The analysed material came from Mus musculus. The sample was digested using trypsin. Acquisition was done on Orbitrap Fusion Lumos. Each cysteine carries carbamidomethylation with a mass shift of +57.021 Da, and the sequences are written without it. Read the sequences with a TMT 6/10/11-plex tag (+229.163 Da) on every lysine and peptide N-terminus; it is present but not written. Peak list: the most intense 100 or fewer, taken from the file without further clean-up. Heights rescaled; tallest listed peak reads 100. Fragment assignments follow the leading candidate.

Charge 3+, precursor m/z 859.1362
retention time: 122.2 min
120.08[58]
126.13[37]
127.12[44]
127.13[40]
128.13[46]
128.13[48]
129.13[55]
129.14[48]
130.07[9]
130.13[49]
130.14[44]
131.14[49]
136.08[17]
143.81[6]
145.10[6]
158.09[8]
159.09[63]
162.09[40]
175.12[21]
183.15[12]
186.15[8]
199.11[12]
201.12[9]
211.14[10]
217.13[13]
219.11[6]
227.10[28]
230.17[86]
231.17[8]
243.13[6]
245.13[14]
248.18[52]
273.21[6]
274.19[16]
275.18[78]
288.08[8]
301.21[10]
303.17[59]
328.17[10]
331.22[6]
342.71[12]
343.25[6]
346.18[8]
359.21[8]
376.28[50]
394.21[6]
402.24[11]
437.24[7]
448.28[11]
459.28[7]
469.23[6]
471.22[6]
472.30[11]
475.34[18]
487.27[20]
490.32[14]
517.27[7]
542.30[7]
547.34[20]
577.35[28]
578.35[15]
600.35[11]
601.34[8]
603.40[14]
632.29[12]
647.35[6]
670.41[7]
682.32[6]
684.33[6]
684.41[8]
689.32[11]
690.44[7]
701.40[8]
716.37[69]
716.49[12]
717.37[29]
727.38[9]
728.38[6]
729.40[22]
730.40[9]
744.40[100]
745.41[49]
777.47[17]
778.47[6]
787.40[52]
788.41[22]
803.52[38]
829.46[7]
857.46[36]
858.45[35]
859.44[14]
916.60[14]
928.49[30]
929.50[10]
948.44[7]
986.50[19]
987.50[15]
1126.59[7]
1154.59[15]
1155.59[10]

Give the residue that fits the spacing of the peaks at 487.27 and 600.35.
gap=113.08; residue=leucine or isoleucine (L/I); residue mass=113.08

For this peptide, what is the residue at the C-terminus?
Lysine, written K.

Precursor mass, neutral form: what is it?
Neutral mass: 2574.387 Da; formula: (m/z − 1.00728) × 3.

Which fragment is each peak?
mz,ion
376.28,y1 +K
490.32,y2 +N
577.35,y3 +S
690.44,y4 +I
777.47,y5 +S
301.21,b1 +A
487.27,b3 +GE
600.35,b4 +L
729.40,b5 +E
857.46,b6 +Q
928.49,b7 +A
1154.59,b9 +PE
273.21,a1
459.28,a3
701.40,a5
829.46,a6
328.17,int. PFT-H2O
346.18,int. PFT
120.08,Imm-F
159.09,Imm-W
230.17,cleaved tag
126.13,reporter
127.12,reporter
127.13,reporter
128.13,reporter
128.13,reporter
129.13,reporter
129.14,reporter
130.13,reporter
130.14,reporter
131.14,reporter
231.17,cleaved tag isotope
578.35,y3 isotope
730.40,b5 isotope
778.47,y5 isotope
929.50,b7 isotope
1155.59,b9 isotope

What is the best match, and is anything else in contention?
{"AGELEQAPEWPFTLSISNK": "secure"}